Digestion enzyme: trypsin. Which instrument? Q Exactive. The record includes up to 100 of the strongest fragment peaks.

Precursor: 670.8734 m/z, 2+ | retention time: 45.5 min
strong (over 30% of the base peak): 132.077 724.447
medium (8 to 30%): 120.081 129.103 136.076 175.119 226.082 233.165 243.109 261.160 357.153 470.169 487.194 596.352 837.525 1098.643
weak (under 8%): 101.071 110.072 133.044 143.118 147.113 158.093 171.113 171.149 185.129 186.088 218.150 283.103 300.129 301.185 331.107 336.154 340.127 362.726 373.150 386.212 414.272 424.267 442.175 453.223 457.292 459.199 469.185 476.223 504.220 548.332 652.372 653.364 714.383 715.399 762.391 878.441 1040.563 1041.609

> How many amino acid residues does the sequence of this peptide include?
Its length is 13 residues.

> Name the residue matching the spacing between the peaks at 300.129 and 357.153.
Spacing 57.024 -> glycine (G), residue mass 57.021.

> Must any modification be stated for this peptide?
No, there is none to report.

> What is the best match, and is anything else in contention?
NQGGFIPGIRPGK
Reliability: 0.99

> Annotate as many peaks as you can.
724.447 y(7); 1098.643 y(11); 243.109 b(2); 120.081 imm(F); 226.082 b(2)-NH3; 261.160 internal FI; 837.525 y(8); 129.103 y(1)-H2O; 233.165 internal FI-CO; 357.153 b(4); 487.194 b(5)-NH3; 101.071 imm(Q); 1041.609 y(10); 476.223 a(5); 504.220 b(5); 283.103 b(3)-NH3; 457.292 y(4); 424.267 internal PGIR; 300.129 b(3); 147.113 y(1); 186.088 internal QG; 301.185 y(3); 1040.563 b(10); 158.093 internal QG-CO; 143.118 internal GI-CO; 362.726 y(7)²⁺; 340.127 b(4)-NH3; 171.113 internal GI

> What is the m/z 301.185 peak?
It is y(3) at m/z 301.185: the last 3 residues (PGK), charge 1+.

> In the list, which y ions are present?
y1, y3, y4, y7, y8, y10 and y11.